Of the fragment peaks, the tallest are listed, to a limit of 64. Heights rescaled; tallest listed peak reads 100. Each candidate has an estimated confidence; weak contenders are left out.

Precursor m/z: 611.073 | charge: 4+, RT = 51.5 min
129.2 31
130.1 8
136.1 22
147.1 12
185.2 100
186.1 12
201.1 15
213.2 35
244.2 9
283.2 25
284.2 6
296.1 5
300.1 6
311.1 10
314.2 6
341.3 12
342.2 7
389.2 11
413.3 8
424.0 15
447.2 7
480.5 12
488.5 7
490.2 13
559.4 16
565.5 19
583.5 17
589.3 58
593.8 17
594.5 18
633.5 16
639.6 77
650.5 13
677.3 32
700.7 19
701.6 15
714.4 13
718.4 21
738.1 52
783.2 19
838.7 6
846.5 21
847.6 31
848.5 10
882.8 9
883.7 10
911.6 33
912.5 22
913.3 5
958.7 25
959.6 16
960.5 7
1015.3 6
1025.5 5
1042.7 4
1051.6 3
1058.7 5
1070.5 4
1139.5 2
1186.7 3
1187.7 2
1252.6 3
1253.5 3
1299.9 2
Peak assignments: y1-18 129.2; y1 147.1; a2 185.2; b2 213.2; a3 314.2; y3 389.2; b4 413.3; y7^2+ 424.0; y8^2+ 480.5; y14^3+ 565.5; y15^3+ 589.3; y10^2+ 593.8; y16^3+ 639.6; y11^2+ 650.5; b6 677.3; y18^3+ 700.7; y12^2+ 714.4; y6 718.4; y13^2+ 783.2; y14-18^2+ 838.7; y7 846.5; y14^2+ 847.6; y16^2+ 958.7; y8 959.6; y17^2+ 1015.3; y10 1186.7; y10 isotope 1187.7; y11 1299.9
Sequence: LVEALC[Trioxidation]AEHQINLIKVDDNKK
Match confidence: very likely, 90%
Modifications: trioxidation on C6; Explained intensity: 60%; Cleavages seen: 15 of 20; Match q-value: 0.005; Protein match: Small ribosomal subunit protein eS12 (Rps12, P63323); Taxon: Mus musculus; Observed mass: 2440.263 Da

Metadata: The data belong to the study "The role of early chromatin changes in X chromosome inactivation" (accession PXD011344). The specimen is from Mus musculus. Protein digestion was performed with trypsin. The fragmentation method was HCD, and the measurements were made on Orbitrap Fusion. Fragment masses are of low resolution, good to about 0.5 m/z.